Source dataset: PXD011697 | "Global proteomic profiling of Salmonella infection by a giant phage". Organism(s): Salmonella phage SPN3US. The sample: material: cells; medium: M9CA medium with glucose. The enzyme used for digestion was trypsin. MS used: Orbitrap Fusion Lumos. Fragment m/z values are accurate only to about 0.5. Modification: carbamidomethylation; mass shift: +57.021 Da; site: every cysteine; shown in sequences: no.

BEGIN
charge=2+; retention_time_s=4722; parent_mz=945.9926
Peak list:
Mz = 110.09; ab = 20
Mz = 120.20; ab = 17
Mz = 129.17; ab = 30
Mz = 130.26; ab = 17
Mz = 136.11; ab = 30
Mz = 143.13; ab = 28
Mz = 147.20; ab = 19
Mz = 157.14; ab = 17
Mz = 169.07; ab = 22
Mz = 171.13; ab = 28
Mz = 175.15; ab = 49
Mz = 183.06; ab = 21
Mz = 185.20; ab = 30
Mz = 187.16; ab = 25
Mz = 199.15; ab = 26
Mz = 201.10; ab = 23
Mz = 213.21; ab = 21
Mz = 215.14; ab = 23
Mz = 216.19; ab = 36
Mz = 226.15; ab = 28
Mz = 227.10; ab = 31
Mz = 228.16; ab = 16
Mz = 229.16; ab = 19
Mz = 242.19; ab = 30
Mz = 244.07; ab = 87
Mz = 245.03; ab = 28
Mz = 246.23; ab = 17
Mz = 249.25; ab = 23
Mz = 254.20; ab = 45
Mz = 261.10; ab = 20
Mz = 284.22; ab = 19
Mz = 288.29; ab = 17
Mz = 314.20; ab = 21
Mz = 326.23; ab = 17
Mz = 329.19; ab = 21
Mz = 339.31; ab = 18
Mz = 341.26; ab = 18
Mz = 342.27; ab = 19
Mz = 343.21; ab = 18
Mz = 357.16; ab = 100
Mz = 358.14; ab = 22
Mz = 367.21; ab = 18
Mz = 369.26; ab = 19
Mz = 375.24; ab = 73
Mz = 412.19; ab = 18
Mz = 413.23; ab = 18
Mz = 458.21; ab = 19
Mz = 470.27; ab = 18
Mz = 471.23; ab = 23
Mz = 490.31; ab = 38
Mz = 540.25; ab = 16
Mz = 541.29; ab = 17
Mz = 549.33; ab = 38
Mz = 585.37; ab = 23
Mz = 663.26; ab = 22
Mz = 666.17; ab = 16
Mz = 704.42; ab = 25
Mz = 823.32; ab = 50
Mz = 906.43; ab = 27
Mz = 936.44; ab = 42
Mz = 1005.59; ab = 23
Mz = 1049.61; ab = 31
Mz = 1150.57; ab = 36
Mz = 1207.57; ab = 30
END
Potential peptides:
1. AVLQSEITLLCNPNYR | near certain
Formula: C82H135N23O26S
Theoretical neutral mass: 1889.9669 Da
Mass error: +2.0 ppm
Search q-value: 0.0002
Precursor neutral mass: 1889.971 Da
Peak identities: 136.11 is imm(Y); 143.13 is a(2); 157.14 is y(1)-H2O; 171.13 is b(2); 175.15 is y(1); 284.22 is b(3); 412.19 is b(4); 471.23 is a(5); 549.33 is y(4); 663.26 is y(5); 823.32 is y(6); 936.44 is y(7); 1049.61 is y(8); 1150.57 is y(9)